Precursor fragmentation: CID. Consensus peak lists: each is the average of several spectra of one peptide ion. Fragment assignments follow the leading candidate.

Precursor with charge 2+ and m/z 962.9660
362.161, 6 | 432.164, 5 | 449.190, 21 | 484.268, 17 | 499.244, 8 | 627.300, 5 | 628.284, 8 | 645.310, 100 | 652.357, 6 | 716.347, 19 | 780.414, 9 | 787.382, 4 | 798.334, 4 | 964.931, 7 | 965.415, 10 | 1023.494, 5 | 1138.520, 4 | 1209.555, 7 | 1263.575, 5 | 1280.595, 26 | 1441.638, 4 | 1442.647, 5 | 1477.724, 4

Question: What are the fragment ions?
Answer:
362.16  y3
449.19  y4
645.31  y6
716.35  y7
787.38  y8
1441.64  y14
484.27  b5
652.36  b7
780.41  b8
1023.49  b10
1138.52  b11
1209.56  b12
1280.60  b13
432.16  y4-NH3
627.30  y6-H2O
628.28  y6-NH3
1263.58  b13-NH3
499.24  internal-PVSSQ
1442.65  y14 13C

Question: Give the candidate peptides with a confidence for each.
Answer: IVAAEPAQNEDAAPVSSQQ
How sure: 0.99

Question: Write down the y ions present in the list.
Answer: y3, y4, y6, y7, y8 and y14.

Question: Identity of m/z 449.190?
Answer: At m/z 449.190: y4, corresponding to the last 4 residues (SSQQ), charge 1+.

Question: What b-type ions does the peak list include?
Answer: b5, b7, b8, b10, b11, b12 and b13.

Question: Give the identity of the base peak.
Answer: The peak at m/z 645.310 belongs to y6, i.e. the last 6 residues (PVSSQQ), charge 1+.